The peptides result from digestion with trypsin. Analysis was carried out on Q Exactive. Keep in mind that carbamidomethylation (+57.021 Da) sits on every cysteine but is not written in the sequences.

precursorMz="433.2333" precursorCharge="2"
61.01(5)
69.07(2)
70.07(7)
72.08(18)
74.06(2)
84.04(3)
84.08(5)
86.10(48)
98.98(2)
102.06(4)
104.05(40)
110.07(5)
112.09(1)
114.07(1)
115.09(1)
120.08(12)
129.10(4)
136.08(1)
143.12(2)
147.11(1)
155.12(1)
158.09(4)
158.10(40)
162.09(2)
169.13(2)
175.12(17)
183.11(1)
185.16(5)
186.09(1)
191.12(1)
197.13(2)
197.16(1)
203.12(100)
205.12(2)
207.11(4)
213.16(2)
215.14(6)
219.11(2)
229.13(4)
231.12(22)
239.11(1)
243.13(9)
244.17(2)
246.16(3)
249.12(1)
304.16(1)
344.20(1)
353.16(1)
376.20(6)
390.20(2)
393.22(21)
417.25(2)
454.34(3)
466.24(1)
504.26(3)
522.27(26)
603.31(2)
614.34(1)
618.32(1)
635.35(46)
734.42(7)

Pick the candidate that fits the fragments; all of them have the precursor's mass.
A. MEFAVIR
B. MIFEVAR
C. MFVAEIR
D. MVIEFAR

Option D, MVIEFAR.

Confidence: 99%
Peak labels:
72.08,imm V
84.04,imm E-H2O
86.10,imm L/I
102.06,imm E
104.05,imm M
112.09,imm R-NH3
120.08,imm F
158.09,y1-NH3
175.12,y1
185.16,int. VI-CO
191.12,int. FA-CO
203.12,a2
213.16,int. VI
215.14,int. IE-CO
219.11,int. FA
229.13,y2-NH3
231.12,b2
243.13,int. IE
246.16,y2
344.20,b3
376.20,y3-NH3
390.20,int. IEF
393.22,y3
504.26,y4-H2O
522.27,y4
618.32,y5-NH3
635.35,y5
734.42,y6